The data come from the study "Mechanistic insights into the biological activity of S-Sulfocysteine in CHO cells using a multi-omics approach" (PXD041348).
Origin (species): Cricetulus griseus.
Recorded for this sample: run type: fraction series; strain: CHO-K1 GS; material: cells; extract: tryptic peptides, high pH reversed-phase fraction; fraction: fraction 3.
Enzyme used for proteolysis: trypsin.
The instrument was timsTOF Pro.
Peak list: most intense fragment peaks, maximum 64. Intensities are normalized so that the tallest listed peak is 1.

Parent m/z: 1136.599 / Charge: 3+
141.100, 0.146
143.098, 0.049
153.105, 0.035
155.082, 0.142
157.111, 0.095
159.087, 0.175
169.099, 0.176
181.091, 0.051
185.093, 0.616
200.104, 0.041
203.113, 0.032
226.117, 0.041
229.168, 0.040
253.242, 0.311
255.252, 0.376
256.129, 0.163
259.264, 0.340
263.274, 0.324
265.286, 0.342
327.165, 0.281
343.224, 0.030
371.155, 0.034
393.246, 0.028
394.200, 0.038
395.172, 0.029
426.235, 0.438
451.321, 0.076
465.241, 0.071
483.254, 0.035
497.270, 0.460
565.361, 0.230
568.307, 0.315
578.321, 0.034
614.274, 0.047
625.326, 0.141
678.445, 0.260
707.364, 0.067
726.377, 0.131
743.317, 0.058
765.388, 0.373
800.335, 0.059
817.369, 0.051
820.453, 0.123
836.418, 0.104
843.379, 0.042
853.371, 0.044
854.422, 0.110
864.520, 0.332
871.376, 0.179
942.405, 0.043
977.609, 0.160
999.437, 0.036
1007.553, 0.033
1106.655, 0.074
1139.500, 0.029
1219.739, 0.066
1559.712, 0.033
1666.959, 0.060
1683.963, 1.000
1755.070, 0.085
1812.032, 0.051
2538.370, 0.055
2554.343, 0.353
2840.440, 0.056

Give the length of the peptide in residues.
Its length is 34 residues.

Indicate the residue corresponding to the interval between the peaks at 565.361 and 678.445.
gap=113.084; residue=leucine or isoleucine (L/I); residue mass=113.084

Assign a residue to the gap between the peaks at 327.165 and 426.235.
The distance between the peaks is 99.070, which fits the residue mass of valine (V), 99.068.

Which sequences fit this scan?
[Acetyl]-AAAAVAAGTGAPAGTESAEGAPGPAAALELWLNK[TMTpro]
Posterior probability: 99%

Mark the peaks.
155.082 (int. PG), 185.093 (b2), 200.104 (int. AAG), 226.117 (int. GAP), 256.129 (b3), 327.165 (b4), 426.235 (b5), 451.321 (y1), 465.241 (int. PGPAAA), 497.270 (b6), 565.361 (y2), 568.307 (b7), 625.326 (b8), 678.445 (y3), 726.377 (b9), 765.388 (b10-H2O), 836.418 (b11-H2O), 854.422 (b11), 864.520 (y4), 977.609 (y5), 1106.655 (y6), 1219.739 (y7), 1666.959 (y13-NH3), 1683.963 (y13), 1812.032 (y15), 2554.343 (y23), 2840.440 (y27)

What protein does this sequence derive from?
ADP-ribosylation factor-binding protein GGA2 isoform X4 (LOC100754853, A0A8C2MHD1), residues 2 to 35.

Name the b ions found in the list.
b2, b3, b4, b5, b6, b7, b8, b9 and b11.